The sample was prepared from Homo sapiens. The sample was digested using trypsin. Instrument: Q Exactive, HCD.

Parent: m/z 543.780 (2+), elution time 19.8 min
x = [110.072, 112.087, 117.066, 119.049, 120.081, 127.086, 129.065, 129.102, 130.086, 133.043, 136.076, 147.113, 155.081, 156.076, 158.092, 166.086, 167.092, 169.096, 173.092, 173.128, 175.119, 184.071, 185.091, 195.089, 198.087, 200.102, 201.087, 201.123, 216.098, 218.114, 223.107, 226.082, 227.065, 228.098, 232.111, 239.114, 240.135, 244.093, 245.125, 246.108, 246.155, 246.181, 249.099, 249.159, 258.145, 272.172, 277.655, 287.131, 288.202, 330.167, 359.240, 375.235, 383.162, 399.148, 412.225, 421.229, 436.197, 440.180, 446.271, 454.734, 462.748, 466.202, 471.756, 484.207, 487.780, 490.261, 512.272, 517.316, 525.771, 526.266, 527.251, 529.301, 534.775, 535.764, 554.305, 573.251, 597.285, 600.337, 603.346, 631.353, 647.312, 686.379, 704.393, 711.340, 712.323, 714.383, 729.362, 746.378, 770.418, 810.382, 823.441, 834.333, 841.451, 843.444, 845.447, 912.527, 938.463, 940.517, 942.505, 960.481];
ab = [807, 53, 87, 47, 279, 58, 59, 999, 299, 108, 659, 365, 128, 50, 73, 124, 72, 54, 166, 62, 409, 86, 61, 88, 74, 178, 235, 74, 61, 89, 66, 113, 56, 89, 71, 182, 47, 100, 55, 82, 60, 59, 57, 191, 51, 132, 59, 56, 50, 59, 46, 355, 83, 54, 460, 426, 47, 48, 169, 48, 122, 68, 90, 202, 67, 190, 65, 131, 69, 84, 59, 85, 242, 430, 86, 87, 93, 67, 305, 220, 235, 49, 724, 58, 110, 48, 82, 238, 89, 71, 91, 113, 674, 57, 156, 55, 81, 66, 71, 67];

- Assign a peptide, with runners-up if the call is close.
  - (cam)-STHTLDLSR 90%

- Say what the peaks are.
  immonium H at 110.07; immonium R-17 at 112.09; a1 at 117.07; y1-17 at 158.09; y1 at 175.12; a2 at 218.11; b2-18 at 228.10; y2-17 at 245.13; b2 at 246.11; internal TLD at 330.17; y3 at 375.24; y7-18^2 at 412.23; y7^2 at 421.23; y8-18^2 at 462.75; b4-18 at 466.20; y8^2 at 471.76; y4 at 490.26; prec-18^2 at 534.78; y5 at 603.35; y6-18 at 686.38; y6 at 704.39; b6 at 712.32; y7-18 at 823.44; y7 at 841.45; y8 at 942.51

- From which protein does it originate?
  Galectin-3-binding protein (LGALS3BP, Q08380), residues 129 to 137.

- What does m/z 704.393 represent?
  m/z 704.393 is labelled y6, which refers to the last 6 residues (TLDLSR), charge 1+.